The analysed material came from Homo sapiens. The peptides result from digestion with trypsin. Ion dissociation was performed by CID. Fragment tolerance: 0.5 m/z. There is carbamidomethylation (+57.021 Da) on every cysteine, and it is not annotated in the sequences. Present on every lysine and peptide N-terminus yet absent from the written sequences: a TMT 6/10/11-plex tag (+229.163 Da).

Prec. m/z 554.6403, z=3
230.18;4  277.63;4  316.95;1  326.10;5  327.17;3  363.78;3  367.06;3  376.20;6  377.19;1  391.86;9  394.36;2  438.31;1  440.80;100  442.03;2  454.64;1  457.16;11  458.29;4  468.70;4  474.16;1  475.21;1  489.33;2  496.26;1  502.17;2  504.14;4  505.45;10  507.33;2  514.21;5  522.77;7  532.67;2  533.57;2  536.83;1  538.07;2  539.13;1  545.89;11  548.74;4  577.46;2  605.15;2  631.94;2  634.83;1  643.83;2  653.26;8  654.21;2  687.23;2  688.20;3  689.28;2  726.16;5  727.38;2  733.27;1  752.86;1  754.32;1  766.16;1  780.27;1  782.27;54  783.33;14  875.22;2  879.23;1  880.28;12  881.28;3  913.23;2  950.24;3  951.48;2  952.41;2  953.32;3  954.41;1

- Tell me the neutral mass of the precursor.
  That works out to 1660.899 Da: (m/z − 1.00728) × 3.

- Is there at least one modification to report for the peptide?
  No modification to report.

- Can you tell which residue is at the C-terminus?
  R, that is, arginine.

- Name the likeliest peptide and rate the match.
  QVPVEPGPDPELR
Chance of being right: 99%
Other possibilities: none

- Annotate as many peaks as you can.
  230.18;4[?]  277.63;4[?]  316.95;1[?]  326.10;5[?]  327.17;3[?]  363.78;3[y6 2+]  367.06;3[?]  376.20;6[?]  377.19;1[?]  391.86;9[y7 2+ or b5 2+]  394.36;2[?]  438.31;1[?]  440.80;100[y8 2+]  442.03;2[?]  454.64;1[?]  457.16;11[b2]  458.29;4[b2 M+1]  468.70;4[b7 2+]  474.16;1[?]  475.21;1[?]  489.33;2[?]  496.26;1[?]  502.17;2[?]  504.14;4[?]  505.45;10[y9 2+]  507.33;2[?]  514.21;5[y4]  522.77;7[?]  532.67;2[?]  533.57;2[?]  536.83;1[?]  538.07;2[?]  539.13;1[?]  545.89;11[y10-H2O 2+]  548.74;4[?]  577.46;2[?]  605.15;2[?]  631.94;2[?]  634.83;1[?]  643.83;2[?]  653.26;8[b4]  654.21;2[b4 M+1]  687.23;2[?]  688.20;3[?]  689.28;2[?]  726.16;5[y6]  727.38;2[?]  733.27;1[?]  752.86;1[?]  754.32;1[?]  766.16;1[?]  780.27;1[?]  782.27;54[b5]  783.33;14[?]  875.22;2[?]  879.23;1[?]  880.28;12[y8]  881.28;3[y8 M+1]  913.23;2[?]  950.24;3[?]  951.48;2[?]  952.41;2[?]  953.32;3[?]  954.41;1[?]

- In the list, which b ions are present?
  b2, b4, b5 and b7.

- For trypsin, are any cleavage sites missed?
  Zero.

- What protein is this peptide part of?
  Reduced folate transporter (SLC19A1, P41440), residues 11 to 23.